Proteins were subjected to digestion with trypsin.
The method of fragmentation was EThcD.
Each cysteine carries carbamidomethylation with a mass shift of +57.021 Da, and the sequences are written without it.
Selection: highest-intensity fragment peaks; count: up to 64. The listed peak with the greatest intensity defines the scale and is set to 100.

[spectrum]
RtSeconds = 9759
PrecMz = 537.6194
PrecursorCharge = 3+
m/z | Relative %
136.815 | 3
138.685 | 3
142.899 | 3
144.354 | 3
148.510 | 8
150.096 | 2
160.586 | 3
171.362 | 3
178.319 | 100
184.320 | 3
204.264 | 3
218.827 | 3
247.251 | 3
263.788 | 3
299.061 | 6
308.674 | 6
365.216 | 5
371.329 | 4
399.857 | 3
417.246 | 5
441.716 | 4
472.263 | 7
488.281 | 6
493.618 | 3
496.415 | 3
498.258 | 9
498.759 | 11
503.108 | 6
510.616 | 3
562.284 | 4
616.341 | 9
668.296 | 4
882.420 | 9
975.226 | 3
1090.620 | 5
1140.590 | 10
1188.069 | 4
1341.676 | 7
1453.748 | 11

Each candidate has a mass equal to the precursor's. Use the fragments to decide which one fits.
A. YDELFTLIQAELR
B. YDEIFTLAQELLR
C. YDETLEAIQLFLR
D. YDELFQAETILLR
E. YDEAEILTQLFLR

A

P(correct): 0.99
Labelled peaks:
| m/z | ion |
|---|---|
| 417.246 | y3 +ELR |
| 488.281 | y4 +A |
| 616.341 | y5 +Q |
| 308.674 | y5++ |
| 365.216 | y6++ +I |
| 1090.620 | y9 +FTL |
| 472.263 | z4 |
| 668.296 | b5 |
| 882.420 | b7 +TL |
| 1140.590 | c9 |
| 1453.748 | c12 +AEL |